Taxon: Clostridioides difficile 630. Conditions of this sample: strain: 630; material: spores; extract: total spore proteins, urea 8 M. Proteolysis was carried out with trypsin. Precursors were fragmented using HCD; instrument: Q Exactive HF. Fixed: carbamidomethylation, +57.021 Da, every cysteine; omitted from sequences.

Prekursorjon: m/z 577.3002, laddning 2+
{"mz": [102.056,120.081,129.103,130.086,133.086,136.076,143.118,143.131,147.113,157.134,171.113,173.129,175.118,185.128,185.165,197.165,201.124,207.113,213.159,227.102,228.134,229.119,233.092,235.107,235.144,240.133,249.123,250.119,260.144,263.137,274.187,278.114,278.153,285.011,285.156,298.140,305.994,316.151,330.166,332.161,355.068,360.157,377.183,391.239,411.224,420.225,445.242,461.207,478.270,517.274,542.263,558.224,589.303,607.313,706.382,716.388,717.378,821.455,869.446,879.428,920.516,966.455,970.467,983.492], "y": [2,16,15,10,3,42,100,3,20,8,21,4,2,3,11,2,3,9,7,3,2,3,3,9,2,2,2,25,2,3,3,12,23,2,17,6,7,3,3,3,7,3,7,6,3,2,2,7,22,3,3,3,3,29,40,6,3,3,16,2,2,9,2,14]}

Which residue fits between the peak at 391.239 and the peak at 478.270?
They sit 87.031 apart, and that matches serine (S) (residue mass 87.032).

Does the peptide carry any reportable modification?
No modifications to list.

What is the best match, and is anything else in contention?
GLNYVESIMK
Posterior probability: 99%

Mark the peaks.
147.113 is y1 | 278.153 is y2 | 391.239 is y3 | 478.270 is y4 | 607.313 is y5 | 706.382 is y6 | 869.446 is y7 | 983.492 is y8 | 171.113 is b2 | 285.156 is b3 | 129.103 is y1-H2O | 130.086 is y1-NH3 | 260.144 is y2-H2O | 589.303 is y5-H2O | 966.455 is y8-NH3 | 143.118 is a2 | 173.129 is internal-SI-CO | 201.124 is internal-SI | 228.134 is internal-LN | 229.119 is internal-VE | 235.144 is internal-YV-CO | 250.119 is internal-NY-CO | 263.137 is internal-YV | 278.114 is internal-NY | 298.140 is internal-VES-H2O | 316.151 is internal-VES | 330.166 is internal-ESI | 377.183 is internal-NYV | 461.207 is internal-ESIM | 102.056 is E immonium | 136.076 is Y immonium

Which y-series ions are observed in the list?
y1, y2, y3, y4, y5, y6, y7 and y8.

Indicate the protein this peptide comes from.
FMN dependent NADH:quinone oxidoreductase (azoR, Q18C63), residues 166 to 175.

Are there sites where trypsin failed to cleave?
Count: 0.

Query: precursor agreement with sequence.
Error in ppm: +0.8 (calculated m/z 577.2997).